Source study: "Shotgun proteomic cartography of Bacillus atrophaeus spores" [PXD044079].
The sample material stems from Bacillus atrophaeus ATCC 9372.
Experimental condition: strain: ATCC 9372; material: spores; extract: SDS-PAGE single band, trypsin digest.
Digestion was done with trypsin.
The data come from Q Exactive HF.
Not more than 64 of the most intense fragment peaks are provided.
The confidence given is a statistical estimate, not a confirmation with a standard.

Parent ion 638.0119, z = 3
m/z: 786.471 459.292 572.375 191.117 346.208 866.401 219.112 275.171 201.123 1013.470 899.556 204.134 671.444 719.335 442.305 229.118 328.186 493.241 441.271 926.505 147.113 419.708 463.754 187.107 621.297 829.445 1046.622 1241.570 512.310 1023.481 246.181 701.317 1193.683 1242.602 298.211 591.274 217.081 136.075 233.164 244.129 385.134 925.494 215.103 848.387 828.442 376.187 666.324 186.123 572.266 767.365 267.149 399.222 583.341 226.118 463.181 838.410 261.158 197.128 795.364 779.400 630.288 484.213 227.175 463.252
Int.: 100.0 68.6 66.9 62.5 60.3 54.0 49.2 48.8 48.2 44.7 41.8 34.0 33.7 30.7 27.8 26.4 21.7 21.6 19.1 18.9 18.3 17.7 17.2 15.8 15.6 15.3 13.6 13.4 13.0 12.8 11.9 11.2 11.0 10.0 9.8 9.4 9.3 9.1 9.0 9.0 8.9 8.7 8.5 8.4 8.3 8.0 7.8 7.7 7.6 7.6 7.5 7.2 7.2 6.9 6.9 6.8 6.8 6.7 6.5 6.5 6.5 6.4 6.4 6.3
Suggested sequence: FAEDKQFFIDVILAAGK
Chance of being right: 99%
Elemental formula: C91H138N20O25
Cleavages seen: 14 of 16
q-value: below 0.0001
Protein: Glycosyltransferase (BATR1942_14760, A0ABM5M178)
Precursor neutral mass: 1911.014 Da
Stretches of unproven order: F1-A2, E3-D4
Fragment assignments:
m/z 786.471: y8
m/z 459.292: y5
m/z 572.375: y6
m/z 191.117: a2
m/z 346.208: y4
m/z 866.401: b7
m/z 219.112: b2
m/z 275.171: y3
m/z 201.123: internal ID-CO
m/z 1013.470: b8
m/z 899.556: y9
m/z 204.134: y2
m/z 671.444: y7
m/z 719.335: b6
m/z 229.118: internal ID
m/z 328.186: internal IDV
m/z 441.271: y9-H2O 2+
m/z 147.113: y1
m/z 187.107: y2-NH3
m/z 621.297: b10 2+
m/z 1046.622: y10
m/z 1241.570: b10
m/z 701.317: b6-H2O
m/z 1193.683: y11
m/z 298.211: internal ILA
m/z 591.274: b5
m/z 233.164: internal FI-CO
m/z 244.129: internal DK
m/z 215.103: internal DV
m/z 848.387: b7-H2O
m/z 376.187: internal FID
m/z 186.123: y2-H2O
m/z 463.181: b4
m/z 838.410: a7
m/z 261.158: internal FI
m/z 227.175: internal IL